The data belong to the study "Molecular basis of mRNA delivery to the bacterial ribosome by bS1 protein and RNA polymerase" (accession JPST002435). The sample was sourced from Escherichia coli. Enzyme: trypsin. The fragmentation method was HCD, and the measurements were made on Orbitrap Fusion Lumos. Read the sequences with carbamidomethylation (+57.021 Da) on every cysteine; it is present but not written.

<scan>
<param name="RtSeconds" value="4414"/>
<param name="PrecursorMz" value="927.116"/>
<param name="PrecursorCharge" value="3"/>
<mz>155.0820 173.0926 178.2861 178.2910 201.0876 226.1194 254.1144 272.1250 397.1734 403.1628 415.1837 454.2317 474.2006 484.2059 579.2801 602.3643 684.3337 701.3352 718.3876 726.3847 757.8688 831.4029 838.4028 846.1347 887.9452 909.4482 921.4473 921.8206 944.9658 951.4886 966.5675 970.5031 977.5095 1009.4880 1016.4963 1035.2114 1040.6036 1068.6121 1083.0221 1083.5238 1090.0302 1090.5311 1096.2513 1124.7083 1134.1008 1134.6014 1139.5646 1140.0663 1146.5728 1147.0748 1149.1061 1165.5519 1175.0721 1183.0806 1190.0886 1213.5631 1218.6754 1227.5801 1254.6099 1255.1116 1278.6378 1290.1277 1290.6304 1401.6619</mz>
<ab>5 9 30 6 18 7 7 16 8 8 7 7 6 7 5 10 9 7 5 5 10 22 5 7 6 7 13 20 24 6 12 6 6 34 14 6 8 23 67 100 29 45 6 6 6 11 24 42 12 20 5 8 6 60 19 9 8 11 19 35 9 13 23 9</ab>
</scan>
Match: EAAE[Methyl]SLFENLFFSEDRYDLSAVGR
Confidence: 90%
Other contenders: none
Modifications: methylation on E4 | Elemental formula: C124H183N31O42 | Calculated mass: 2778.3137 Da | Explained intensity: 57% | Bonds covered: 12 of 23 | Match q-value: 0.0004 | Protein's organism: Escherichia coli | Order taken from the database: E1-A2, S13-D18, L19-R24
What each peak is:
1083.5238	y18^2 M+1
1083.0221	y18^2
1183.0806	y20^2
1140.0663	y19^2 M+1
1255.1116	y21^2 M+1
1009.4880	y17^2
1139.5646	y19^2
944.9658	y16^2
1290.6304	y22^2 M+1
831.4029	y14^2
1254.6099	y21^2
201.0876	b2
272.1250	b3
1290.1277	y22^2
921.4473	precursor-NH3^3
602.3643	y6
757.8688	y13^2
684.3337	y12^2
173.0926	a2
397.1734	b4-H2O
484.2059	b5-H2O
415.1837	b4
254.1144	b3-H2O
887.9452	y15^2